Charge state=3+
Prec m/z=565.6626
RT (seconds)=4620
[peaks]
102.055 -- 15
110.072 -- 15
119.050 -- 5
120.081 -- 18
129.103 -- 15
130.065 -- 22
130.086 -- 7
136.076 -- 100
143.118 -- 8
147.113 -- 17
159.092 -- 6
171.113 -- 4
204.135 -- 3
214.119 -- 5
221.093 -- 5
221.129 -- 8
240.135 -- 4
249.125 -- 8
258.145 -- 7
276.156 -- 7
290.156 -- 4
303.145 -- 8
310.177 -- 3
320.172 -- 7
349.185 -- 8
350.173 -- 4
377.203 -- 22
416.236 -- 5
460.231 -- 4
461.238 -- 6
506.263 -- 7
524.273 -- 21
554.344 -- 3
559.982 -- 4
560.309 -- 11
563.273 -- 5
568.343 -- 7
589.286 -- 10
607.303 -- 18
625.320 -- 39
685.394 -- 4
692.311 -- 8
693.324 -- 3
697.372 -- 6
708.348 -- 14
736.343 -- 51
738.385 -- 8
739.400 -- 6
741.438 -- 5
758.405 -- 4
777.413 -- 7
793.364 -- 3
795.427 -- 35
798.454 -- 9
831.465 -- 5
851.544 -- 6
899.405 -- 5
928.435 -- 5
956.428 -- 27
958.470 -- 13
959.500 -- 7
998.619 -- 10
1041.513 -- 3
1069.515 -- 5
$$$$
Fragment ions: y(1) at 147.113, y(2) at 204.135, y(4) at 461.238, y(5) at 560.309, y(6) at 697.372, y(6)++ at 349.185, y(13)++ at 741.438, y(14)++ at 798.454, b(2) at 214.119, b(5) at 554.344, b(8) at 851.544, b(9) at 998.619, b(10)++ at 568.343, y(1)-H2O at 129.103, y(1)-NH3 at 130.086, y(9)-NH3++ at 506.263, b(3)-NH3 at 310.177, precursor-NH3+++ at 559.982, imm. E at 102.055, imm. H at 110.072, imm. F at 120.081
Interpretation: VNLARLALFHVEQGK (firm)
PTMs: none
Chemical formula: C77H127N23O20
Monoisotopic mass: 1693.9628 Da
Precursor mass error: +1.9 ppm
Intensity explained: 25%
Bonds covered: 9 of 14
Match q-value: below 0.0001
Taxon: Mus musculus
Order not fixed by the main ion series: L3-R5, L6-L8, E12-Q13
Further peaks fit a co-eluting peptide: YRWTEYGLTFTEK [z=3] - y(2) at 276.156, b(2) at 320.172, y(3) at 377.203, y(4) at 524.273, b(4) at 607.303, y(5) at 625.320, b(5) at 736.343, y(7) at 795.427, b(6) at 899.405, b(7) at 956.428, b(8) at 1069.515

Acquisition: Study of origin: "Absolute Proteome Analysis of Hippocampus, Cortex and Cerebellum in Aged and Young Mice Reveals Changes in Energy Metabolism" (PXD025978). Sample organism: Mus musculus. The sample: strain: C57BL/10J; extract: SDS lysate, MED FASP LysC and trypsin digest. Proteins were proteolysed with trypsin. Peptides were fragmented with HCD and the spectra were recorded on Q Exactive HF.